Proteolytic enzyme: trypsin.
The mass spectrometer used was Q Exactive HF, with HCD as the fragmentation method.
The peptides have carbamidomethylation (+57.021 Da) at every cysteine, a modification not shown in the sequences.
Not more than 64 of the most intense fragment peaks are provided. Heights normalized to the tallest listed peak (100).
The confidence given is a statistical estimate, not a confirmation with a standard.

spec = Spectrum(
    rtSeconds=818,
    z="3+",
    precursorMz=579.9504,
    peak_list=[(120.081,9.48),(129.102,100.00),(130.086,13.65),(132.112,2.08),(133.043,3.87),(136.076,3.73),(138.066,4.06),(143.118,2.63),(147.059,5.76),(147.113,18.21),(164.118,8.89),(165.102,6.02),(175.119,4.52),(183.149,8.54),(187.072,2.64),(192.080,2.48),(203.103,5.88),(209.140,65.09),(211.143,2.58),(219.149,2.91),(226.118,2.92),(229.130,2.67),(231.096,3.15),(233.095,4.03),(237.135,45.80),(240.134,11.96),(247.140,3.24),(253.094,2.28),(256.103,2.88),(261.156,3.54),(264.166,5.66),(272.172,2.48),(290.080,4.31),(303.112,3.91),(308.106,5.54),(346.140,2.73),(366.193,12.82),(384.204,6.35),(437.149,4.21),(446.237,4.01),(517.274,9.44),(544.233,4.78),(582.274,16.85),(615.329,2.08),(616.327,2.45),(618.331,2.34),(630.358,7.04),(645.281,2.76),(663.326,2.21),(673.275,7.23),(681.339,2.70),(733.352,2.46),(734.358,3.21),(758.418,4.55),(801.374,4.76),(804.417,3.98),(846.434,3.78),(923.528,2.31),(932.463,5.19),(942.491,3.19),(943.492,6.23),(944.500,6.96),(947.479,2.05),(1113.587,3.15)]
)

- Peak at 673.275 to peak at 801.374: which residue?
  Gap: 128.099 | Match: lysine (K) | Residue mass: 128.095

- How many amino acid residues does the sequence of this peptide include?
  14 residues long.

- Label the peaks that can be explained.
  y1 +K	147.113
y2 +N	261.156
b2 +HV	237.135
b3 +F	384.204
b4 +C	544.233
b5 +E	673.275
b6 +K	801.374
y1-18	129.102
y1-17	130.086
b3-18	366.193
a2	209.140
a5	645.281
internal FCE	437.149
imm F	120.081
imm C(cam)	133.043

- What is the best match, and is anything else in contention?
  1. HVFCEKPIDHDVNK [0.99]

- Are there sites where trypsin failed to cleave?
  None present.

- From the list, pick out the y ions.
  y1 and y2.

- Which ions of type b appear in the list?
  b2, b3, b4, b5 and b6.